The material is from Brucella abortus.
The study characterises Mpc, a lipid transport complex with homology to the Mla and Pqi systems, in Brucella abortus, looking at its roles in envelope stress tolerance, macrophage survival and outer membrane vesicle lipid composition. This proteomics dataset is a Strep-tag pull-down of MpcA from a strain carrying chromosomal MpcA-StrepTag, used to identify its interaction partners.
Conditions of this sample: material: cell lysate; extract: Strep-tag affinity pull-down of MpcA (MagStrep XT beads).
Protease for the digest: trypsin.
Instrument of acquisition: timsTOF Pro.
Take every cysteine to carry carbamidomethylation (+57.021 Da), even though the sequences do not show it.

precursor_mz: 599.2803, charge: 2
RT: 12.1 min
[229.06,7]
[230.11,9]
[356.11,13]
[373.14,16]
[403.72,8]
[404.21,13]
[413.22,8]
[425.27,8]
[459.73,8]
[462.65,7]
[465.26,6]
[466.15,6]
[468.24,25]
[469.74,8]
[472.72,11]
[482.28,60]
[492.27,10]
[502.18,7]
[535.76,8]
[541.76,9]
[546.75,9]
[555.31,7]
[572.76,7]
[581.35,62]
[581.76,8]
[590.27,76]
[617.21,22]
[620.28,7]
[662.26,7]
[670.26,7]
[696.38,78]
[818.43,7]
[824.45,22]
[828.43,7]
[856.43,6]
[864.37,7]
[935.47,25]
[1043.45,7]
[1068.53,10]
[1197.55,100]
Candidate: EDEQDVGHIR
Assignment confidence: firm, 99%
Competing matches: none
Explained intensity: 72%
Cleavages seen: 5 of 9
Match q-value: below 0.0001
Protein match: Coenzyme A biosynthesis bifunctional protein CoaBC (coaBC, Q576Q2)
Position in protein: 69-78
Organism: Brucella abortus
Neutral mass: 1196.546 Da
Order taken from the database: E1-E3, H8-R10
Labelled peaks: 356.11 is b3-H2O, 403.72 is y7-H2O 2+, 404.21 is y7-NH3 2+, 425.27 is y3, 465.26 is y4-NH3, 468.24 is y8-H2O 2+, 482.28 is y4, 502.18 is b4, 581.35 is y5, 590.27 is p-H2O 2+, 617.21 is b5, 696.38 is y6, 824.45 is y7, 935.47 is y8-H2O, 1197.55 is p